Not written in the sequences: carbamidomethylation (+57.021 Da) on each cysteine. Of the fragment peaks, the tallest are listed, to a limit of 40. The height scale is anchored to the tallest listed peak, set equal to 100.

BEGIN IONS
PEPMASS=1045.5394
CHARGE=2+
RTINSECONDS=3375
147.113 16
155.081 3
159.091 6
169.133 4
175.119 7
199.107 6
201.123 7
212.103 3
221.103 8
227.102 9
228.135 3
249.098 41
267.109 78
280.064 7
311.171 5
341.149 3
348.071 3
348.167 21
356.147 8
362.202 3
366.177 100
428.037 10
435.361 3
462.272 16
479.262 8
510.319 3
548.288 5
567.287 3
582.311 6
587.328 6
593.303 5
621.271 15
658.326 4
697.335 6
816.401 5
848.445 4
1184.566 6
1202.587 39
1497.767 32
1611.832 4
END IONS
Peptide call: EHVINPVVPEELIDEETK, probability 0.90
Calculated mass: 2089.0579 Da | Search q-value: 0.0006 | Order not fixed by the main ion series: E1-H2, P6-V8, P9-I13, D14-T17
Identified fragments:
ion	m/z
y1	147.113
int. PE-CO	199.107
int. NP	212.103
int. PE	227.102
int. IN	228.135
b2-H2O	249.098
b2	267.109
int. NPV	311.171
b3-H2O	348.167
int. PEE	356.147
b3	366.177
b4	479.262
int. PEELI	582.311
b5	593.303
y5	621.271
int. PEELID	697.335
y10-H2O	1184.566
y10	1202.587
y13	1497.767

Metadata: Conditions of this sample: organism: Bacillus sp. Peptides were produced with trypsin as the protease.